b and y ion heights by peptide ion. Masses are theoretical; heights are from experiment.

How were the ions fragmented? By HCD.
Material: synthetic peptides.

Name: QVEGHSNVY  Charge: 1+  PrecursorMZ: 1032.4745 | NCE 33
281.150:16 y2+
414.198:18 b4+
551.257:100 b5+
619.283:100 y5+
638.289:84 b6+
676.305:55 y6+
752.332:82 b7+
805.348:68 y7+
851.401:93 b8+

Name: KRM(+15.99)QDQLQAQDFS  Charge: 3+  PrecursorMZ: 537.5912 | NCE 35
106.050:65 y1+
253.118:25 y2+
285.203:3 b2+
338.166:9 b5++
402.195:20 b6++
432.239:2 b3+
458.737:41 b7++
522.766:69 b8++
558.285:47 b9++
560.297:5 b4+
622.314:16 b10++
675.324:15 b5+
679.828:100 b11++
753.362:2 b12++
803.383:9 b6+
916.467:12 b7+
1044.526:4 b8+
1115.563:2 b9+

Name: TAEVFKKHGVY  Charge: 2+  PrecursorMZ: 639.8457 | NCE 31
173.092:82 b2+
182.081:23 y1+
281.150:7 y2+
302.135:100 b3+
338.171:2 y3+
401.203:25 b4+
439.748:9 y7++
471.264:7 b8++
475.230:39 y4+
489.282:27 y8++
499.775:11 b9++
548.271:7 b5+
549.309:75 b10++
553.803:50 y9++
589.322:32 y10++
603.325:27 y5+
731.420:30 y6+
804.461:9 b7+
878.488:61 y7+
977.557:27 y8+
998.542:2 b9+
1106.599:20 y9+

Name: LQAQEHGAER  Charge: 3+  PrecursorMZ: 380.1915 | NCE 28
175.119:17 y1+
242.150:18 b2+
285.143:15 y5++
349.664:7 y6++
413.694:4 y7++
432.220:32 y4+
449.212:100 y8++
513.242:7 y9++
569.279:28 y5+
698.322:29 y6+
826.380:14 y7+

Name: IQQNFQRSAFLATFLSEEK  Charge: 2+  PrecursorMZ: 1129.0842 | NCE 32
147.113:24 y1+
242.150:28 b2+
276.155:35 y2+
405.198:20 y3+
492.230:100 y4+
537.278:25 b9++
605.314:53 y5+
610.812:35 b10++
702.873:24 b12++
752.383:40 y6+
753.397:20 b13++
853.430:36 y7+
924.467:32 y8+
1073.549:35 b9+
1220.617:50 b10+
1333.701:43 b11+
1404.738:45 b12+
1652.854:35 b14+
1765.938:26 b15+

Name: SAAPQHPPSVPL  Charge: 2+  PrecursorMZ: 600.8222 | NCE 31
159.076:15 b2+
229.155:100 y2+
230.114:6 b3+
486.269:5 y9++
592.284:17 b6+
609.361:7 y6+
689.337:2 b7+
746.420:2 y7+
873.421:5 b9+
971.531:11 y9+
972.490:35 b10+
1042.568:3 y10+

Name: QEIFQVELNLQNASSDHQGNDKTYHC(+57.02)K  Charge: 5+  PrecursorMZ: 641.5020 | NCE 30
147.113:12 y1+
258.108:19 b2+
307.143:24 y2+
371.193:30 b3+
444.202:16 y3+
463.211:3 y11+++
518.261:23 b4+
559.574:11 y14+++
561.753:4 y9++
583.253:11 y15+++
607.266:5 y4+
621.268:5 y16+++
625.783:4 y10++
646.320:53 b5+
663.954:6 y17+++
694.312:34 y11++
701.648:5 y18+++
708.313:15 y5+
739.663:4 y19+++
745.388:25 b6+
751.826:4 y12++
777.357:5 y20+++
795.342:21 y13++
836.408:11 y6+
838.858:67 y14++
874.376:51 y15++
931.398:100 y16++
995.427:30 y17++
1051.969:15 y18++
1108.990:10 y19++
1122.500:5 y9+

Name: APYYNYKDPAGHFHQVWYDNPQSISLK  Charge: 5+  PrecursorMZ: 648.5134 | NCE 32
147.113:26 y1+
169.097:23 b2+
260.197:11 y2+
332.160:10 b3+
347.229:28 y3+
386.732:100 y7++
443.753:1 y8++
460.313:11 y4+
508.230:5 b8++
547.345:60 y5+
556.756:2 b9++
592.275:3 b10++
597.274:20 b15+++
609.267:3 b5+
621.313:6 y15+++
630.297:10 b16+++
675.404:23 y6+
689.315:2 b12++
692.323:7 b17+++
746.678:2 b18+++
762.849:2 b13++
772.456:37 y7+
780.378:3 y20+++
785.020:6 b19+++
823.035:1 b20+++
831.378:9 b14++
855.385:1 b21+++
895.408:13 b15++
900.425:3 b7+
931.465:5 y15++
944.942:22 b16++
1001.526:3 y9+
1015.452:12 b8+
1037.982:7 b17++
1119.513:1 b18++
1164.589:1 y10+
1177.027:3 b19++

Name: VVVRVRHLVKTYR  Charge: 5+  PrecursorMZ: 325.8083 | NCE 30
175.119:42 y1+
199.144:3 b2+
220.119:4 y3++
284.166:4 y4++
298.213:1 b3+
338.182:62 y2+
355.245:4 b6++
390.242:5 y6++
439.230:100 y3+
454.314:1 b4+
476.297:7 y11+++
480.317:22 b8++
553.382:3 b5+
567.325:38 y4+
586.357:2 y9++
666.393:5 y5+